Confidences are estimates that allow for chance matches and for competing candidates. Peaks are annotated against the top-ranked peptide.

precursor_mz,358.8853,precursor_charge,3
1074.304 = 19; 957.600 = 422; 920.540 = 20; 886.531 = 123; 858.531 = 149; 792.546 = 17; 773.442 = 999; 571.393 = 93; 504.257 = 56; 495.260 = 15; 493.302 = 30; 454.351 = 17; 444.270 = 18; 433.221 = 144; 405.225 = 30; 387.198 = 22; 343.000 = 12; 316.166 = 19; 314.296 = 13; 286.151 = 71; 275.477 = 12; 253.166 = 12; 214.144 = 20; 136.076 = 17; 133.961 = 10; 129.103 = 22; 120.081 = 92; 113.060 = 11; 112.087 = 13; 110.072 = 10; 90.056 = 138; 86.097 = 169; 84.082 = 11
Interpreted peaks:
| m/z | ion |
|---|---|
| 90.056 | y1 |
| 571.393 | y5 |
| 286.151 | b2 |
| 433.221 | b3 |
| 504.257 | b4 |
| 773.442 | b6 |
| 886.531 | b7 |
| 493.302 | b8^2 |
| 405.225 | a3 |
| 858.531 | a7 |
| 86.097 | imm. L/I |
| 112.087 | imm. R-NH3 |
| 120.081 | imm. F |
Potential peptides:
1. REFALRLVA	99%
PTMs: none; Matched intensity: 74%; Residues the ladder does not order: R1-E2, L5-R6

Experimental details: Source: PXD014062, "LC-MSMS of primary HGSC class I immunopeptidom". In terms of species, the sample is from Homo sapiens. Survey of the MHC class I immunopeptidome of primary high-grade serous ovarian cancer tumors to find tumor-specific antigens, including those from non-exonic and aberrantly expressed sequences. Each tumor was analysed separately, with some tumors injected twice; there are no treatment or control groups. Sample details: material: ovarian tumor tissue; clinical group: high-grade serous ovarian carcinoma; extract: MHC class I immunoprecipitated peptides (W6/32). Enzyme: none (no digestion step). Analysis was carried out on Q Exactive HF.